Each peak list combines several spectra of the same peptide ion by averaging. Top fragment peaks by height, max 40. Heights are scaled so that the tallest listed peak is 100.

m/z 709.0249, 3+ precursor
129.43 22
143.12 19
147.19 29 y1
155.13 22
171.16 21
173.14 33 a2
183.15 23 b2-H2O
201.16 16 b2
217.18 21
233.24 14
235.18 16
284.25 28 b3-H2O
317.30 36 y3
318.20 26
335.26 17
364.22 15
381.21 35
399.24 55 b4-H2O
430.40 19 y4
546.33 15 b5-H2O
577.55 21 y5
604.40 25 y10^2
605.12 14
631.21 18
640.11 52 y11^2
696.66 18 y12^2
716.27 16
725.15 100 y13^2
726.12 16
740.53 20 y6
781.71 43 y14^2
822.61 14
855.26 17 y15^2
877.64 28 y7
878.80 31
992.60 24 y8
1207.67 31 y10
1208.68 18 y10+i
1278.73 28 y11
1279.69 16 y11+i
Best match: EATDFLGLASQDHYFIGLK
Match confidence: almost certain, 99%
PTMs: none
Theoretical neutral mass: 2124.0528 Da
Bond coverage: 14 of 18

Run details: The sample was prepared from Zea mays. The peptide ions were fragmented by HCD. Fragment masses are of low resolution, good to about 0.5 m/z.